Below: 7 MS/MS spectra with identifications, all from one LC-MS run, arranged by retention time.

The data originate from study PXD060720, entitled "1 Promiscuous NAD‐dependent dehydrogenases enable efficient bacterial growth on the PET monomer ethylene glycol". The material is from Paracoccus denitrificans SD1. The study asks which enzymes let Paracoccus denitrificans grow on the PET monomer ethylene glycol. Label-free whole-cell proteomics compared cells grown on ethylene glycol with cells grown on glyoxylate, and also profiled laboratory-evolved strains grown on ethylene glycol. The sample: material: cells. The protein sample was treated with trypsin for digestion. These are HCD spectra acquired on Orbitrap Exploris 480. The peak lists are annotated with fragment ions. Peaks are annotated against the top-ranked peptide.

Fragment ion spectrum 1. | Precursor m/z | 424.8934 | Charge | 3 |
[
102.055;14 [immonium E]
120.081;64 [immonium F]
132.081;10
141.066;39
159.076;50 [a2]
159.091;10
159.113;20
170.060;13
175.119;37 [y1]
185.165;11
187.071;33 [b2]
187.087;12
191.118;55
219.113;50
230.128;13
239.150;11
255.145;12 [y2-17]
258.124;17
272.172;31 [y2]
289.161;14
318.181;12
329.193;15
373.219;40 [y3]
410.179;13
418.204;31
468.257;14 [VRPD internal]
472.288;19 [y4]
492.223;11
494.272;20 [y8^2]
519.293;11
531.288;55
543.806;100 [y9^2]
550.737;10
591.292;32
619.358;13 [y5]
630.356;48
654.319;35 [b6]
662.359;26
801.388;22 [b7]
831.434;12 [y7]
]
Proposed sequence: GEVRPDFVTPR - 0.99

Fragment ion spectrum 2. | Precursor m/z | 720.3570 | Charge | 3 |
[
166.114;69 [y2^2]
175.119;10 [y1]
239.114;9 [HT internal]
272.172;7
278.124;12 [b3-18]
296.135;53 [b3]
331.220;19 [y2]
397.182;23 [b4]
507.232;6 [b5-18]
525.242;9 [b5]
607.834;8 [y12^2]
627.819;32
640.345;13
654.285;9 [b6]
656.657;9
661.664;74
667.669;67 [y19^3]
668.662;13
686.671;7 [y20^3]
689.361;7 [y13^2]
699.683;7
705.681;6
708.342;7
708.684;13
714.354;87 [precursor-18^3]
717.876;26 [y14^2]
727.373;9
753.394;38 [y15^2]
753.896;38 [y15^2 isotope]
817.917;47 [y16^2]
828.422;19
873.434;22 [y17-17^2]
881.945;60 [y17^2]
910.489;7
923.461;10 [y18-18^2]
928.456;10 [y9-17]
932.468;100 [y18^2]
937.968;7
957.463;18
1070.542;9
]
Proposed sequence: TGHTQEAGYGLVGSAVQGDRR - 0.90
Looks chimeric with: ADPSLETSPDGVPR, charge 2, m/z 720.85; its peaks: y2 272.172, y6 640.345, y7 727.373, y8 828.422, y9 957.463, y10 1070.542

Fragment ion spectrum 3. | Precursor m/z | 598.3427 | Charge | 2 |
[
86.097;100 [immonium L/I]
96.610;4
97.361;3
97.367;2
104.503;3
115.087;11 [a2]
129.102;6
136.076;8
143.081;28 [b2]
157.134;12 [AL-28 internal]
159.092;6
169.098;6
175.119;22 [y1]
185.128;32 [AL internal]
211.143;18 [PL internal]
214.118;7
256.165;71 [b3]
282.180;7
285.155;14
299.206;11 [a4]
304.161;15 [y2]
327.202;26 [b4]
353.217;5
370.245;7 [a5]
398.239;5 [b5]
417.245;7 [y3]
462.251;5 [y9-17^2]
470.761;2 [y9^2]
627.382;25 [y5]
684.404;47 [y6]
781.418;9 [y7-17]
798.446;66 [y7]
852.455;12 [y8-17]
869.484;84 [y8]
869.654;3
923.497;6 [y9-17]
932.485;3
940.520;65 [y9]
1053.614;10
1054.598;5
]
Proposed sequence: AALAANGPLIER - 0.99

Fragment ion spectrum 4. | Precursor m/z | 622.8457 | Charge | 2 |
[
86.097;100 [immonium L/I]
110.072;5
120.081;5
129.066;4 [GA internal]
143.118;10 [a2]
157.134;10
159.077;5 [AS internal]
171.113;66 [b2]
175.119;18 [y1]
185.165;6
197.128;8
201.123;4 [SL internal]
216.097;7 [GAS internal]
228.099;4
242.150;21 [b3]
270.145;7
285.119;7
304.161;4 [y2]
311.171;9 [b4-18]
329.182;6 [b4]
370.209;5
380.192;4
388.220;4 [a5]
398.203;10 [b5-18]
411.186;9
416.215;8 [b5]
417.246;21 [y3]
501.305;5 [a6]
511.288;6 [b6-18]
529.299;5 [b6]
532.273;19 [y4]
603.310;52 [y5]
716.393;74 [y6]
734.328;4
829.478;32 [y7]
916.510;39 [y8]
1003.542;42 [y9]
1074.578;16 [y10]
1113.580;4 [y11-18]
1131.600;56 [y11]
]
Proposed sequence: IGASSLLADIER - 0.99

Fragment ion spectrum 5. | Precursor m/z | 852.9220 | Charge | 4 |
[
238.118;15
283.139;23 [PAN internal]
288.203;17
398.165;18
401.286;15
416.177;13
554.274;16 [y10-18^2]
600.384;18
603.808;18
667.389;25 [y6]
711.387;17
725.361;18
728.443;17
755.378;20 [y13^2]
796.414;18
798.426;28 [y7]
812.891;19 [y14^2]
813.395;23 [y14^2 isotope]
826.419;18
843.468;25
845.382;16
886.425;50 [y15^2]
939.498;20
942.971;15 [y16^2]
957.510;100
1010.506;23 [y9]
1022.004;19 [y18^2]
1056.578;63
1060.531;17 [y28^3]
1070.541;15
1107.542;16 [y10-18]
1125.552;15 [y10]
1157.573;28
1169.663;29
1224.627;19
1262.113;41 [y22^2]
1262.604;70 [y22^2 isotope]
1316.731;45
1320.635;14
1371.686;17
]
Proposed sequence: AASPANVFKPYGYGTLFDLDRDPDMPIQPGR - 0.90

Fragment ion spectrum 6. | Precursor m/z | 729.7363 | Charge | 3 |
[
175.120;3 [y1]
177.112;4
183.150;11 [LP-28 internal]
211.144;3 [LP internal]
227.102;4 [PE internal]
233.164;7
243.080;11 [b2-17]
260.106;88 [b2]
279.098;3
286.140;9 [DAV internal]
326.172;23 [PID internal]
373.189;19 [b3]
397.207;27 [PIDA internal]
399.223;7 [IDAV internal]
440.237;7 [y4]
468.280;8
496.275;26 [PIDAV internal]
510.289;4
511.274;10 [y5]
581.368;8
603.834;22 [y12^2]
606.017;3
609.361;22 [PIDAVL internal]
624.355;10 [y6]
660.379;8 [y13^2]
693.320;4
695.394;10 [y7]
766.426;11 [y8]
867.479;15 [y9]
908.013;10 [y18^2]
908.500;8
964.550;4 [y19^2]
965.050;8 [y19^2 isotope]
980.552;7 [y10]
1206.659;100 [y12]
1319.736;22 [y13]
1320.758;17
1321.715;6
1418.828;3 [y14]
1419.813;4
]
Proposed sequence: MQLPIDAVLPELTAALAAHGR - 0.99

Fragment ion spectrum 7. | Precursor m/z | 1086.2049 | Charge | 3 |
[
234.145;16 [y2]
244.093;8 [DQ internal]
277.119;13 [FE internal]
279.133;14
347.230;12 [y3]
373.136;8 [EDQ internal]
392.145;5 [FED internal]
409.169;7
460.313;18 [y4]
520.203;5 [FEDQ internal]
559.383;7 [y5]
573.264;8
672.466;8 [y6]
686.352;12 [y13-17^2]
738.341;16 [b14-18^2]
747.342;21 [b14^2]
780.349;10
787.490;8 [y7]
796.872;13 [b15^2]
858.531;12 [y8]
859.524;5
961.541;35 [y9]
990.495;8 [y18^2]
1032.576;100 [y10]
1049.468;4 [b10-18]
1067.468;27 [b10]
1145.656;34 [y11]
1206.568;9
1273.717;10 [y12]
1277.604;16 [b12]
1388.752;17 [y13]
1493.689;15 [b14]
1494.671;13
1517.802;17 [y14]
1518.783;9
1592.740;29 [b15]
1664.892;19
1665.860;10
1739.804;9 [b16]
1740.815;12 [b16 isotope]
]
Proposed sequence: ATDPSLDHETPLSEVFEDQIACADIVLLSK - 0.90